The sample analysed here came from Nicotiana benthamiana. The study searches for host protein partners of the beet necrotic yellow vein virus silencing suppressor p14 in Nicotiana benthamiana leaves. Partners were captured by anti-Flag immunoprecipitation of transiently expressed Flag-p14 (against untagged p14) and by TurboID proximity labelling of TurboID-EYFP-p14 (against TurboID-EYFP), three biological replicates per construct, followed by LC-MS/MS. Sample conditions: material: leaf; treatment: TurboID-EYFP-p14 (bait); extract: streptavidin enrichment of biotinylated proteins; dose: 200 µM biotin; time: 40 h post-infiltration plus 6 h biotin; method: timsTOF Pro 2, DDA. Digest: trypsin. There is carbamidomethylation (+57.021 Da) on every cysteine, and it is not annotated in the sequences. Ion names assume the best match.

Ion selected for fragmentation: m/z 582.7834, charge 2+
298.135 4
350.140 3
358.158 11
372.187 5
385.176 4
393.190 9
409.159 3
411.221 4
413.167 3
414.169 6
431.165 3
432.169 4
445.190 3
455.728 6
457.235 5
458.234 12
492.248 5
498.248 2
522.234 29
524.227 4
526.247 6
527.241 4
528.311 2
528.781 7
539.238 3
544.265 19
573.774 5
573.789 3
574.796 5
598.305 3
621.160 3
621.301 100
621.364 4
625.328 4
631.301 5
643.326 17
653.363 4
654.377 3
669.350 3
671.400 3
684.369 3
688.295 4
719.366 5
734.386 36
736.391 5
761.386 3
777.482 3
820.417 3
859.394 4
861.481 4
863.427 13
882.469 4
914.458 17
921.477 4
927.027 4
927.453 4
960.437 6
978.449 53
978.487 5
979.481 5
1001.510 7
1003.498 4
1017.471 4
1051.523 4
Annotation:
y3: 393.190
y4: 522.234
y5: 621.301
y6: 734.386
y7: 863.427
y8: 978.449
b5: 544.265
b6: 643.326
y4-64: 458.234
y8-64: 914.458
y8-18: 960.437
b4-18: 413.167
b5-18: 526.247
p-18(2+): 573.774
internal DEL: 358.158
Candidates:
1. SVDELVEM[+15.9949]AR [99%]
Modified residues: oxidation on M8; Calculated mass: 1163.5492 Da; Mass error: +2.6 ppm; Share of listed intensity explained: 64%; Bonds covered: 6 of 9; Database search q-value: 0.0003; Measured neutral mass: 1163.552 Da